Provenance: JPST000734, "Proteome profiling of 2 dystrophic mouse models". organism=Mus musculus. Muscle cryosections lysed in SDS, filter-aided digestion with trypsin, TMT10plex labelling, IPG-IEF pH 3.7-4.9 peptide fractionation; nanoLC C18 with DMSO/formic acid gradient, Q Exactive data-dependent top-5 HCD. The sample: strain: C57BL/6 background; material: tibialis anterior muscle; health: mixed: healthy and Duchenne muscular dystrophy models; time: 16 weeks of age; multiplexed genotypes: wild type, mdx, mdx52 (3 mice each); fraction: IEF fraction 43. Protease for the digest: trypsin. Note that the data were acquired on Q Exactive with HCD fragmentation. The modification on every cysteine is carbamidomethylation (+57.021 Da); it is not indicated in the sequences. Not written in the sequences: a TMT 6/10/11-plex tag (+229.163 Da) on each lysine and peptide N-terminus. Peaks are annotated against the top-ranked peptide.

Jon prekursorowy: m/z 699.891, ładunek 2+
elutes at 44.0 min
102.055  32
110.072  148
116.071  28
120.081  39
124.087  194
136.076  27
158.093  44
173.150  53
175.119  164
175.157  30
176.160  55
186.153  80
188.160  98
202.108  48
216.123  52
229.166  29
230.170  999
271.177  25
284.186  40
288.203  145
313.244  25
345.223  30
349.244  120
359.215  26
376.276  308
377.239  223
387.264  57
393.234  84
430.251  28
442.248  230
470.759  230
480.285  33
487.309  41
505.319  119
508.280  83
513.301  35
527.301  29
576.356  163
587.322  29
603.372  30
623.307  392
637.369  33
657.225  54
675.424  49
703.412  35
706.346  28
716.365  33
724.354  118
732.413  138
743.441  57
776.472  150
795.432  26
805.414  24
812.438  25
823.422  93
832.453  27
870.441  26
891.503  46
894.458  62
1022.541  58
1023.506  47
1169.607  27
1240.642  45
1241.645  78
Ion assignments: 376.276 -> y1, 505.319 -> y2, 576.356 -> y3, 675.424 -> y4, 776.472 -> y5, 891.503 -> y6, 1022.541 -> y7, 377.239 -> b1, 508.280 -> b2, 623.307 -> b3, 724.354 -> b4, 823.422 -> b5, 894.458 -> b6, 1023.506 -> b7, 487.309 -> y2-H2O, 706.346 -> b4-H2O, 805.414 -> b5-H2O, 349.244 -> a1, 480.285 -> a2, 795.432 -> a5, 102.055 -> E immonium, 120.081 -> F immonium, 230.170 -> intact tag
Leading candidate: FMDTVAEK (prob. 0.99)
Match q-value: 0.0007
Protein match: Clusterin (Clu, Q06890)
Species: Mus musculus
Observed mass: 1397.767 Da
Residues whose order the peaks leave open: none